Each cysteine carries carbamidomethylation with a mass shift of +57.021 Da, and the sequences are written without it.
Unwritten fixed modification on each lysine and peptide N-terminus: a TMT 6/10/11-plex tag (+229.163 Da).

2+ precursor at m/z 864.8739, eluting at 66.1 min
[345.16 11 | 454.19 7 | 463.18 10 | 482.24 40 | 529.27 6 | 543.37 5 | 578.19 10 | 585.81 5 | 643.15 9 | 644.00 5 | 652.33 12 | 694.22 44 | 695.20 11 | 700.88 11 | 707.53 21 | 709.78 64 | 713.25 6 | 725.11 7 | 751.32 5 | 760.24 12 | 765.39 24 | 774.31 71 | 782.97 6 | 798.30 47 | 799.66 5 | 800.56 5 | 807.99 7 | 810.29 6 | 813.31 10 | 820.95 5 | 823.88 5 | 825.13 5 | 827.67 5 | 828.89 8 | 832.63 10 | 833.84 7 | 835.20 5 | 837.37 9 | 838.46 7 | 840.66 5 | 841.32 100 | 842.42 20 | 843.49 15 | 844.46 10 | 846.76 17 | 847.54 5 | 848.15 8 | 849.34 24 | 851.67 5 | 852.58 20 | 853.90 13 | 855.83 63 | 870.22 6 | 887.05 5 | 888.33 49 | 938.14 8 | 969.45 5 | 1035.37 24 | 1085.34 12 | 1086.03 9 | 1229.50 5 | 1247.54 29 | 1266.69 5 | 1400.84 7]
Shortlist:
  DHPDFPFW[Dioxidation]DEY (prob. 90%)
Modified residues: dioxidation on W8
Molecular formula: C79[13C]4H102N15[15N]O25
Monoisotopic mass: 1727.7307 Da
Precursor error: +1.5 ppm
Protein: Estradiol 17 beta-dehydrogenase 5 (Akr1c6, P70694)
Residues: 313-323
Order not fixed by the main ion series: P3-D4, P6-W8
Assigned peaks: {"345.16": "b1", "454.19": "a2", "482.24": "b2", "652.33": "b8++", "694.22": "b4", "695.20": "b4 iso1", "709.78": "b9++", "774.31": "b10++", "841.32": "b5", "842.42": "b5 iso1", "855.83": "prec-H2O++", "870.22": "y6-H2O", "888.33": "y6", "1035.37": "y7", "1229.50": "y9-H2O", "1247.54": "y9"}

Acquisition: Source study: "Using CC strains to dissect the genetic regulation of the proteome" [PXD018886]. Sample origin: Mus musculus. Recorded for this sample: material: liver; strain: Collaborative Cross inbred strains (mixed); mixed: 10 Collaborative Cross mice of both sexes plus pooled reference channel. Proteins were cut into peptides with trypsin. The fragmentation method was CID, and the measurements were made on Orbitrap Fusion Lumos. Fragments were measured at unit resolution, so match them within 0.5 m/z.